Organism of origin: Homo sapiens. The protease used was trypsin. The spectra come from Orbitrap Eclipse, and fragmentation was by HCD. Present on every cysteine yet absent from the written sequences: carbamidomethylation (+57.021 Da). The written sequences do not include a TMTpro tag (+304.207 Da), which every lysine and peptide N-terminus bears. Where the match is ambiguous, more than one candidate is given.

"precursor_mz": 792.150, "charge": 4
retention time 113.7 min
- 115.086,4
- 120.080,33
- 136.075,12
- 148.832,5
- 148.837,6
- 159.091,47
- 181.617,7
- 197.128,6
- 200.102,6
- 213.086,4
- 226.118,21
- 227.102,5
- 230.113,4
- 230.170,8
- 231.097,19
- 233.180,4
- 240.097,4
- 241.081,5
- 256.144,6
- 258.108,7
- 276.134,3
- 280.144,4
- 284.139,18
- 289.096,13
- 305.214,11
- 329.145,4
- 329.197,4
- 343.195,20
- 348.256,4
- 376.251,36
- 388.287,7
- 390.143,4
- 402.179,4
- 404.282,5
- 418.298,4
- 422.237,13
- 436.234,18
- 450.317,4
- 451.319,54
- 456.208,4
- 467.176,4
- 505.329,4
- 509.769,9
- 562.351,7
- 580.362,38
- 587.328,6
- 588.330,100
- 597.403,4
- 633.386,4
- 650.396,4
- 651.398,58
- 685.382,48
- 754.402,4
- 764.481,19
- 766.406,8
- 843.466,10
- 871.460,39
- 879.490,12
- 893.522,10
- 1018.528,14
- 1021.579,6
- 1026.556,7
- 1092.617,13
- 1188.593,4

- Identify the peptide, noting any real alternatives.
  - APDPWFSTYDSTCQIAQEIAEK (99%)

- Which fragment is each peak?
  588.330: b3; 651.398: y3; 451.319: y1; 685.382: b4; 159.091: Imm-W; 871.460: b5; 580.362: y2; 376.251: b1; 120.080: Imm-F; 764.481: y4; 284.139: int(PW); 1018.528: b6; 289.096: int(CQ); 1092.617: y7; 136.075: Imm-Y; 305.214: tag ion; 893.522: y5; 843.466: a5; 562.351: y2-H2O; 258.108: int(QE); 200.102: int(AQ); 256.144: int(PW-CO); 1021.579: y6; 329.145: int(AQE); 390.143: int(TCQ); 402.179: int(CQI); 230.113: int(QE-CO); 213.086: int(PD); 348.256: a1; 467.176: int(STYD); 1188.593: b8-H2O; 240.097: int(QE-H2O); 633.386: y3-H2O

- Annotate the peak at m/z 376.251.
  The identity of the m/z 376.251 peak is b1: the first residue (A), charge 1+.

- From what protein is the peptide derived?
  Syntaxin-8 (STX8, Q9UNK0), residues 2 to 23.

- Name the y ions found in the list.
  y1, y2, y3, y4, y5, y6 and y7.

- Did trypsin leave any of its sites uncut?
  No site was missed.